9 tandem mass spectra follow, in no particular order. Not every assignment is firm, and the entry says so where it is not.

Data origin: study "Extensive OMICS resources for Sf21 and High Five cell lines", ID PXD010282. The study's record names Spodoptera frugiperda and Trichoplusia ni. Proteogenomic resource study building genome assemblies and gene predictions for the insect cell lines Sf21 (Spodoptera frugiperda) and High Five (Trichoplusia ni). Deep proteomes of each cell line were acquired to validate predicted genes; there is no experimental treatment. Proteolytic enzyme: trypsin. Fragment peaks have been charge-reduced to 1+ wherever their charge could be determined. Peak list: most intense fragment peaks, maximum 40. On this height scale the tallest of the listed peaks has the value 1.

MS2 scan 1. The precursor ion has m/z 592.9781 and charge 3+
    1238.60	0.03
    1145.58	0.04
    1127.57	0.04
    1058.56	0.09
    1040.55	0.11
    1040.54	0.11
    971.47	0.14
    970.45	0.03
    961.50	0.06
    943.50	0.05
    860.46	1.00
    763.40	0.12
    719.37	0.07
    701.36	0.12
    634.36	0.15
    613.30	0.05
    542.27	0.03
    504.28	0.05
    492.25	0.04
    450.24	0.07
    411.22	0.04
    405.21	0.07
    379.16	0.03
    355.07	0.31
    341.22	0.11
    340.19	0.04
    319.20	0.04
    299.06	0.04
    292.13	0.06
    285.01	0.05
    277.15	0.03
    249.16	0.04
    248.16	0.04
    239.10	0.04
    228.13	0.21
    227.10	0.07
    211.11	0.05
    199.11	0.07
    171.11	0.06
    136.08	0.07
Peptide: VQLYQSPTPELAMATK
Conf.: confident, 99%
Error: -0.2 ppm
Precursor neutral mass: 1775.912 Da
Residues whose order the peaks leave open: V1-Q2, L11-A12, T15-K16
Ion assignments: 136.08 is imm. Y | 171.11 is PT-28 internal | 199.11 is PT internal | 211.11 is b2-17 | 227.10 is PE internal | 228.13 is b2 | 248.16 is y2 | 249.16 is LY-28 internal | 277.15 is LY internal | 292.13 is YQ internal | 319.20 is y3 | 340.19 is PEL internal | 341.22 is b3 | 379.16 is YQS internal | 405.21 is QLY internal | 411.22 is PELA internal | 450.24 is y4 | 492.25 is LYQS internal | 504.28 is b4 | 542.27 is PELAM internal | 613.30 is PELAMA internal | 634.36 is y6 | 701.36 is b6-18 | 719.37 is b6 | 763.40 is y7 | 860.46 is y8 | 943.50 is y9-18 | 961.50 is y9 | 1040.54 is y10-18 | 1058.56 is y10 | 1127.57 is y11-18 | 1145.58 is y11

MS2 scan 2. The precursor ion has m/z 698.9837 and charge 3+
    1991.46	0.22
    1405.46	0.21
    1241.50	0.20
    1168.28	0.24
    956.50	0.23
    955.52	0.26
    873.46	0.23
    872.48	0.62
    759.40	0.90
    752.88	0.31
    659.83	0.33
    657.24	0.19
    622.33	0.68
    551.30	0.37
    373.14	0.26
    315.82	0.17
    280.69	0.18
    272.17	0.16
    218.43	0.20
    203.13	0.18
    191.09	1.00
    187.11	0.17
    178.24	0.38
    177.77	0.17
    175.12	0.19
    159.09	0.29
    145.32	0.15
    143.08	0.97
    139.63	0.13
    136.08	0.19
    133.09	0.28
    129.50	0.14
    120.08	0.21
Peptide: SMQDEWDALM[Oxidation]LHAFTQR
Conf.: probable, 90%
Error: -0.3 ppm
Precursor neutral mass: 2093.929 Da
Residues whose order the peaks leave open: S1-E5, D7-M10, F14-Q16
Ion assignments: 120.08 is imm. F | 159.09 is imm. W | 175.12 is y1 | 191.09 is a2 | 373.14 is QDE internal | 551.30 is y4 | 622.33 is y5 | 659.83 is y11^2 | 752.88 is y12^2 | 759.40 is y6 | 872.48 is y7 | 955.52 is y8-64

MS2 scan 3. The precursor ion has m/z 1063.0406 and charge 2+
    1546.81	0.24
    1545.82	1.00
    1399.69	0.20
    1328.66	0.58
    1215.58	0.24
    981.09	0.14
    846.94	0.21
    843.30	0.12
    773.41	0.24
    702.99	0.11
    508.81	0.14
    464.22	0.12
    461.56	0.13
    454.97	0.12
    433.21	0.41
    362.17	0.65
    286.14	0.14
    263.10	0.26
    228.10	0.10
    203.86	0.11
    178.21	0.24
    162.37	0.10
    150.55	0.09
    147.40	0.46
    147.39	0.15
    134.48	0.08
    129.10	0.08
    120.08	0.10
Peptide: FDVAFPYGDKHEAFVALAK
Conf.: possible, 60%
Also possible: something else - possible, 40%
Precursor neutral mass: 2124.067 Da
Ion assignments: 120.08 is imm. F | 129.10 is y1-18 | 263.10 is b2 | 362.17 is b3 | 433.21 is b4 | 464.22 is YGDK internal | 773.41 is y14^2 | 846.94 is y15^2 | 1545.82 is y14

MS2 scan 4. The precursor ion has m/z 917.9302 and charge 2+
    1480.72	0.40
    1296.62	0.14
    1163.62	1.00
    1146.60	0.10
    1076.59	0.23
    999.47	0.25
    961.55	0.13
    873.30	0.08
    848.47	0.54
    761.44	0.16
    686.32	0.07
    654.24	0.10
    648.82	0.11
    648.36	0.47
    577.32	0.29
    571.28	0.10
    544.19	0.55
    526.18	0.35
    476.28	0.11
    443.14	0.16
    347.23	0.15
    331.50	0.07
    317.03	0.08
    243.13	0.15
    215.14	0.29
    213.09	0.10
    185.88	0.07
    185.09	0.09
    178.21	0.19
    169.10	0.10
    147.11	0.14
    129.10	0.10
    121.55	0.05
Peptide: [Gln->pyro-Glu]-QTDDTQSDLSIATESLK
Conf.: confident, 99%
Error: -1.2 ppm
Precursor neutral mass: 1833.846 Da
Residues whose order the peaks leave open: Q1-T2, S15-L16
Ion assignments: 129.10 is y1-18 | 147.11 is y1 | 185.09 is a2 | 213.09 is b2 | 347.23 is y3 | 443.14 is b4 | 476.28 is y4 | 526.18 is b5-18 | 544.19 is b5 | 577.32 is y5 | 648.36 is y6 | 654.24 is b6-18 | 761.44 is y7 | 848.47 is y8 | 961.55 is y9 | 1076.59 is y10 | 1146.60 is y11-17 | 1163.62 is y11

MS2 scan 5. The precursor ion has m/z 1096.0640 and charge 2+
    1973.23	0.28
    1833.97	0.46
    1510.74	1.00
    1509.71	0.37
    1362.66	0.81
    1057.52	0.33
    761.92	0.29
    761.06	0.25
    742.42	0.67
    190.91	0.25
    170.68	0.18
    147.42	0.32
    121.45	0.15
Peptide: MVQPLLFSFAEADGGPTLAAR
Conf.: possible, 60%
Also possible: something else - possible, 40%
Precursor neutral mass: 2190.113 Da
Ion assignments: 742.42 is y8 | 1057.52 is y11 | 1362.66 is y14 | 1509.71 is y15

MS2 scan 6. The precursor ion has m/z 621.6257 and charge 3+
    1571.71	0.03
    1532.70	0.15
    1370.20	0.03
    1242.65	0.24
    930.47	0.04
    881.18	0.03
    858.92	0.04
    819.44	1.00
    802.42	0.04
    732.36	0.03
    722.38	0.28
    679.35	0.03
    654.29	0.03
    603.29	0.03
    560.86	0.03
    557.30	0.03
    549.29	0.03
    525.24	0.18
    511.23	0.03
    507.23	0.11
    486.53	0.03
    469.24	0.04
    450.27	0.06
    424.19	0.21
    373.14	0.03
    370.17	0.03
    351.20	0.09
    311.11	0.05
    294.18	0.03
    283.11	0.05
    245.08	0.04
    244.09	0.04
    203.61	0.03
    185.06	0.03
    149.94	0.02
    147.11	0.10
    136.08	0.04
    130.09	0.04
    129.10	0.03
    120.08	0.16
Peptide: M[Oxidation]YITFQDEPTGNVGFK
Conf.: confident, 99%
Error: -0.2 ppm
Precursor neutral mass: 1861.855 Da
Residues whose order the peaks leave open: M1-Y2, F5-E8, T10-N12
Ion assignments: 120.08 is imm. F | 129.10 is y1-18 | 130.09 is y1-17 | 136.08 is imm. Y | 147.11 is y1 | 244.09 is QD internal | 245.08 is DE internal | 283.11 is a2 | 294.18 is y2 | 311.11 is b2 | 351.20 is y3 | 370.17 is PTGN internal | 373.14 is QDE internal | 424.19 is b3 | 450.27 is y4 | 469.24 is PTGNV internal | 507.23 is b4-18 | 525.24 is b4 | 654.29 is b5-18 | 722.38 is y7 | 819.44 is y8 | 930.47 is y9-18

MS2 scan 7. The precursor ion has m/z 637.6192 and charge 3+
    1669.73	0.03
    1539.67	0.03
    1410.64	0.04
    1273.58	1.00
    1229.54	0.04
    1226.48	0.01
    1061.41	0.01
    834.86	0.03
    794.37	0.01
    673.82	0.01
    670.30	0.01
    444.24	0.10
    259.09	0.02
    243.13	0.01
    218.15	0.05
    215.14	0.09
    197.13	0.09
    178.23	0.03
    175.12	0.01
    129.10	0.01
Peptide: EIEEAM[Oxidation]NTFDRDPEAK
Conf.: probable, 90%
Error: -0.3 ppm
Precursor neutral mass: 1909.836 Da
Residues whose order the peaks leave open: E1-I2, M6-D12, P13-E14, A15-K16
Ion assignments: 129.10 is y1-18 | 215.14 is a2 | 218.15 is y2 | 243.13 is b2 | 444.24 is y4 | 670.30 is y11^2 | 834.86 is y14^2 | 1410.64 is y12 | 1539.67 is y13

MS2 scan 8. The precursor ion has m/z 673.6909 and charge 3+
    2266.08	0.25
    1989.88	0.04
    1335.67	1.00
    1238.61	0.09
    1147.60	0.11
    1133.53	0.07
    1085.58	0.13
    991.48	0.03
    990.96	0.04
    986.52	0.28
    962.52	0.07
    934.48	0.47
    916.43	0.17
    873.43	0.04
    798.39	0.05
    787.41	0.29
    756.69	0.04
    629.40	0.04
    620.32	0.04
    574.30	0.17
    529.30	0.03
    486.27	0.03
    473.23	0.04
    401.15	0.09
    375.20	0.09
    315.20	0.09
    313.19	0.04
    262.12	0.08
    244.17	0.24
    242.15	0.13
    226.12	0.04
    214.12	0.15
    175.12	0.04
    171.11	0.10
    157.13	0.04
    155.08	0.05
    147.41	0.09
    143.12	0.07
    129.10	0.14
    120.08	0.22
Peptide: IKETIDTAGGVFNVQMAPK
Conf.: probable, 90%
Error: +0.1 ppm
Precursor neutral mass: 2018.051 Da
Residues whose order the peaks leave open: I1-A8, N13-V14, Q15-M16, P18-K19
Ion assignments: 120.08 is imm. F | 129.10 is y1-18 | 214.12 is GGV internal | 244.17 is y2 | 315.20 is y3 | 574.30 is y5 | 787.41 is y7 | 934.48 is y8 | 986.52 is b10 | 1085.58 is b11 | 1147.60 is y11

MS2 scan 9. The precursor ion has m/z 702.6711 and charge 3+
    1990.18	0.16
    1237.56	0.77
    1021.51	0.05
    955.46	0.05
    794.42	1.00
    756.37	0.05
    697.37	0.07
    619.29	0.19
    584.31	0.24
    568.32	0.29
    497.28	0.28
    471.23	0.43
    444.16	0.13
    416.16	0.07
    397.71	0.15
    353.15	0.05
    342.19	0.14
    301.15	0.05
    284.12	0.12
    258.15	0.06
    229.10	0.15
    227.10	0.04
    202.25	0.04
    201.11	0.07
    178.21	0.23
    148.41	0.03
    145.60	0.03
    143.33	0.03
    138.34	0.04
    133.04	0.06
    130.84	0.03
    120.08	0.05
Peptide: DGIPMLEIPGEC[Carbamidomethyl]PEAPQPR
Conf.: probable, 90%
Error: -0.3 ppm
Precursor neutral mass: 2104.991 Da
Residues whose order the peaks leave open: D1-E7, P9-C12, P16-R19
Ion assignments: 133.04 is imm. C(cam) | 201.11 is PM-28 internal | 227.10 is PE internal | 229.10 is PM internal | 258.15 is a3 | 284.12 is PGE internal | 342.19 is IPM internal | 397.71 is y7^2 | 444.16 is PGEC[Carbamidomethyl] internal | 471.23 is PMLE internal | 497.28 is y4 | 568.32 is y5 | 584.31 is PMLEI internal | 619.29 is y11^2 | 697.37 is y6 | 756.37 is b7 | 794.42 is y7 | 1237.56 is y11